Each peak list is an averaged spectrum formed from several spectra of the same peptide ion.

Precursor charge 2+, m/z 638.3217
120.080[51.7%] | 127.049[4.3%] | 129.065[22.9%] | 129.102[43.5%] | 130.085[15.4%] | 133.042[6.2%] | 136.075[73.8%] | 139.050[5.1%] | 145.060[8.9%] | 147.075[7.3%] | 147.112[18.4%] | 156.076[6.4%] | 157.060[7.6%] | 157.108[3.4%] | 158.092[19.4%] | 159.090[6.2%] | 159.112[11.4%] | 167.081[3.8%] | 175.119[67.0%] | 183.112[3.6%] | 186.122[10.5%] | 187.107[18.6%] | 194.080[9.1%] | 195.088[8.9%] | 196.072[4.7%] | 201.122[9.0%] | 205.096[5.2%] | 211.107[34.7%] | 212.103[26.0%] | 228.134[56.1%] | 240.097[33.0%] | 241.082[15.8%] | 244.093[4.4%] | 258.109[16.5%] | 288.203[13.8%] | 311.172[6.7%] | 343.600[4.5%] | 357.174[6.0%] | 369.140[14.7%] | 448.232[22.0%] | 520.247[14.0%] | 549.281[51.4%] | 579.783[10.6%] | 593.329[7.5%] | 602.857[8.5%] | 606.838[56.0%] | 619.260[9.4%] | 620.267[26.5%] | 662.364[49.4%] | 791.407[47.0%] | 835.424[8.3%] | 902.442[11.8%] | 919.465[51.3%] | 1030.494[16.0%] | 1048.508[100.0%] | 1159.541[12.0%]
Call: VQEQELTC[Carbamidomethyl]LR - 99%
Modified residues: carbamidomethylation on C8
Formula: C52H90N16O19S
Explained intensity: 53%
Cleavages seen: 8 of 9
Peak labels: 175.119 (y1) | 288.203 (y2) | 448.232 (y3) | 549.281 (y4) | 662.364 (y5) | 791.407 (y6) | 919.465 (y7) | 1048.508 (y8) | 228.134 (b2) | 357.174 (b3) | 157.108 (y1-H2O) | 158.092 (y1-NH3) | 902.442 (y7-NH3) | 1030.494 (y8-H2O) | 1159.541 (y9-NH3) | 579.783 (y9-H2O 2+) | 211.107 (b2-NH3) | 240.097 (internal QE-H2O) | 258.109 (internal QE) | 133.042 (imm C(cam))

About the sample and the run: This sample is of Homo sapiens origin. Peptide fragmentation: HCD.